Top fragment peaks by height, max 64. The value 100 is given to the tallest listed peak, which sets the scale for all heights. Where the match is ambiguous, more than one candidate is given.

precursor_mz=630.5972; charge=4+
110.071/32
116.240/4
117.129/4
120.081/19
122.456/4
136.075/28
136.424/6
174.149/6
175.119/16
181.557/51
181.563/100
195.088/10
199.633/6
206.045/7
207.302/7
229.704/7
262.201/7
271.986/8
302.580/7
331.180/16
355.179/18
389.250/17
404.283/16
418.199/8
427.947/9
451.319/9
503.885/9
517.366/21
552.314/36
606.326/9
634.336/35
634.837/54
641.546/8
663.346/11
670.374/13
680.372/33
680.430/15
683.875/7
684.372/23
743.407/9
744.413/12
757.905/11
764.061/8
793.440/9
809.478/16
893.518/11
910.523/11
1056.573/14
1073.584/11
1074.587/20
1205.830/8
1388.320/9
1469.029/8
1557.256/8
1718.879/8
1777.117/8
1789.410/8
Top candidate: [+304.2071]-VLYETYHGVFVNIQYTLR
How sure: 99%
Modifications: a TMTpro tag on the N-terminus
Elemental formula: C113[13C]7H180N26[15N]2O31
Precursor mass error: +2.1 ppm
Explained intensity: 37%
Backbone bonds with an ion: 12 of 17
Protein match: Vacuolar protein sorting-associated protein 26C (VPS26C, O14972)
Residues: 104-121
Observed mass: 2518.360 Da
Residues whose order the peaks leave open: H7-G8, F10-I13, T16-L17
Ions assigned:
- y1, 175.12
- y3, 389.25
- y4, 552.31
- y5, 680.37
- b1, 404.28
- b2, 517.37
- b3, 680.43
- b4, 809.48
- b5, 910.52
- b6, 1073.58
- b8^2, 634.34
- b9^2, 683.88
- y5-17, 663.35
- imm H, 110.07
- imm F, 120.08
- imm Y, 136.08

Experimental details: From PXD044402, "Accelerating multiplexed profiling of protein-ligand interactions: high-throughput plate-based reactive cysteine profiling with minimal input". The specimen is from Homo sapiens. The sample: strain: HEK293T; material: cell lysate; extract: DBIA-labelled cysteine peptides, streptavidin enrichment. Proteins were subjected to digestion with trypsin. For these measurements the instrument was Orbitrap Eclipse and fragmentation was done by HCD.